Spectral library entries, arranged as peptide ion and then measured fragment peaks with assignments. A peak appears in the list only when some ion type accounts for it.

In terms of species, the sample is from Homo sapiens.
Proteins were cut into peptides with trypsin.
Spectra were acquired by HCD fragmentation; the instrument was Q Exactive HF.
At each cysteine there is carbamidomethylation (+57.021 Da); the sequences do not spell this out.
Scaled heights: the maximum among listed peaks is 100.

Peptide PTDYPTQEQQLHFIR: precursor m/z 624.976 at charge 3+
1396.729 / 33 y11
1299.683 / 30 y10
1070.570 / 56 y8
942.533 / 28 y7 isotope
941.534 / 27 y7
813.472 / 42 y6
698.866 / 80 y11^2
690.356 / 27 y11-NH3^2
685.412 / 42 y5
591.308 / 22 y9-NH3^2
572.328 / 54 y4
477.199 / 26 b4
449.202 / 35 a4
435.272 / 32 y3
327.165 / 22 PTQ internal
314.134 / 79 b3
296.123 / 26 b3-H2O
199.108 / 22 b2
181.097 / 19 b2-H2O
175.118 / 83 y1
171.113 / 53 a2
136.075 / 100 Imm-Y
120.081 / 49 Imm-F
Estimated confidence: 99%

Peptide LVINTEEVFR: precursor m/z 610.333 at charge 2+
1007.513 / 84 y8
990.491 / 9 y8-NH3
894.430 / 67 y7
877.407 / 13 y7-NH3
876.418 / 7 y7-H2O
780.386 / 28 y6
679.336 / 12 y5
550.297 / 10 y4
421.253 / 9 y3
322.186 / 8 y2
213.159 / 54 b2
185.164 / 100 a2
175.119 / 35 y1
158.092 / 7 y1-NH3
120.081 / 22 Imm-F
Estimated confidence: 99%